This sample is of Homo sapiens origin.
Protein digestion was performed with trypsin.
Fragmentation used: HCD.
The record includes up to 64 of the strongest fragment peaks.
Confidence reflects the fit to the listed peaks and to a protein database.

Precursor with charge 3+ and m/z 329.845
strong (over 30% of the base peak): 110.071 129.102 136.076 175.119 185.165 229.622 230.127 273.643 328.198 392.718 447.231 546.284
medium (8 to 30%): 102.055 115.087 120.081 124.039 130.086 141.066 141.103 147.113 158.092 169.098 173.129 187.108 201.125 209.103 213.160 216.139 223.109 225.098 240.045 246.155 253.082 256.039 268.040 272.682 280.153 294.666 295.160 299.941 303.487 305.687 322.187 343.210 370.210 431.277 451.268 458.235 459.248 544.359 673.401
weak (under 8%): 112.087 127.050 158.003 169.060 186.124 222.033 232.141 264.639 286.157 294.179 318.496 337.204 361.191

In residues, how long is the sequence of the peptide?
Residues: 8.

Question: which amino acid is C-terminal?
R (arginine).

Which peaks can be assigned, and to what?
175.119 = y1+, 246.155 = y2+, 431.277 = y3+, 216.139 = y3++, 544.359 = y4+, 272.682 = y4++, 673.401 = y5+, 337.204 = y5++, 328.198 = y5-H2O++, 392.718 = y6-H2O++, 169.060 = b2-NH3+, 158.092 = a2+, 102.055 = imm. E, 112.087 = imm. R-NH3

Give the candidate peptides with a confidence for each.
NAEELK[Carbamidomethyl]AR (0.90)

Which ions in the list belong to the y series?
y1, y2, y3, y4 and y5.